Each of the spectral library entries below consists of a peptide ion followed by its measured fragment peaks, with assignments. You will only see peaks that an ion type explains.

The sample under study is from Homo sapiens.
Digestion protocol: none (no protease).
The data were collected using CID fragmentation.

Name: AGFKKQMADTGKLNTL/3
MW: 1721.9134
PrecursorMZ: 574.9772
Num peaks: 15
396.216 25 b7(2+)
431.735 30 b8(2+)
489.248 100 b9(2+)
530.764 19 b10-18(2+)
551.299 35 y15(3+)
568.975 92 precursor-18(3+)
645.395 28 y6
660.371 29 b6
724.395 20 y13(2+)
745.897 34 b14(2+)
746.446 57 y7
787.902 23 b15-17(2+)
796.416 45 b15(2+)
861.463 48 y8
932.502 21 y9
Confidence: almost certain, 99%

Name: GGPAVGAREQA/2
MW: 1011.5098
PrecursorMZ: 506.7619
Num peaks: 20
255.146 4 a4
283.140 15 b4
347.156 3 y3
354.214 17 a5
382.208 65 b5
439.232 12 b6
449.740 24 y9(2+)
453.229 3 b10-18(2+)
453.724 6 b10-17(2+)
462.238 39 b10(2+)
492.259 3 b7-18
497.757 12 precursor-18(2+)
498.250 13 precursor-17(2+)
503.256 3 y4
574.294 13 y5
614.291 3 y6-17
631.315 100 y6
666.370 6 b8
730.385 16 y7
795.412 5 b9
Confidence: almost certain, 99%

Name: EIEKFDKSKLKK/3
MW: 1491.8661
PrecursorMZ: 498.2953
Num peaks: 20
215.139 2 a2
293.206 2 y5-18(2+)
302.213 3 y5(2+)
357.256 5 y6-18(2+)
357.752 2 y6-17(2+)
366.261 11 y6(2+)
488.306 2 y8-18(2+)
489.256 4 b8(2+)
492.293 100 precursor-18(3+)
552.839 2 y9-17(2+)
561.356 4 y9(2+)
585.406 2 y5-18
600.833 2 b10-18(2+)
603.415 2 y5
616.872 3 y10-18(2+)
625.879 8 y10(2+)
664.883 15 b11-18(2+)
673.888 19 b11(2+)
744.358 6 b6-18
762.371 3 b6
Confidence: almost certain, 99%